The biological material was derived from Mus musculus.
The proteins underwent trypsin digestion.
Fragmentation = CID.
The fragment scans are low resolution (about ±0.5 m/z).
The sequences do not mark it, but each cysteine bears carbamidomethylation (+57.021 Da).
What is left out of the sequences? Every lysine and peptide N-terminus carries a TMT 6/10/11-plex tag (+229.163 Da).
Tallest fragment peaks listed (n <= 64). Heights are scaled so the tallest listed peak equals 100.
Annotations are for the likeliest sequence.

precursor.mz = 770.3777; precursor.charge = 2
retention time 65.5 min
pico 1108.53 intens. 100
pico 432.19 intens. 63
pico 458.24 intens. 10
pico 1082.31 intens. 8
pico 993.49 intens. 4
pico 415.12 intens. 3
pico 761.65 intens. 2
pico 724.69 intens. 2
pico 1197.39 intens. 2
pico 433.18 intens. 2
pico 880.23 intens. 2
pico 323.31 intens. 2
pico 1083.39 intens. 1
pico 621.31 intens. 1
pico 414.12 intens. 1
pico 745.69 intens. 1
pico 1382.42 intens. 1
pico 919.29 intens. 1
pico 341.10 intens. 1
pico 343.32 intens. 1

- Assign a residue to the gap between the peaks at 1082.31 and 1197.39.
  That is a gap of 115.08, so it matches aspartate (D) (residue mass 115.03).

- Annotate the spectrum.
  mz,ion
1108.53,b7
432.19,y3
458.24,b2
1082.31,y8
993.49,b6
415.12,y3-17
1197.39,y9
433.18,y3 isotope
1083.39,y8 isotope
621.31,b3
414.12,y3-18

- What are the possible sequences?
  #1 IDYCVLDPCR (secure)

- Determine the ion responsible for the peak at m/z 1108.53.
  That's b7 at m/z 1108.53, in other words the first 7 residues (IDYCVLD), charge 1+.

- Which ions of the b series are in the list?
  b2, b3, b6 and b7.

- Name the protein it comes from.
  Delta and Notch-like epidermal growth factor-related receptor (Dner, Q8JZM4), residues 393 to 402.

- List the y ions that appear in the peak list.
  y3, y8 and y9.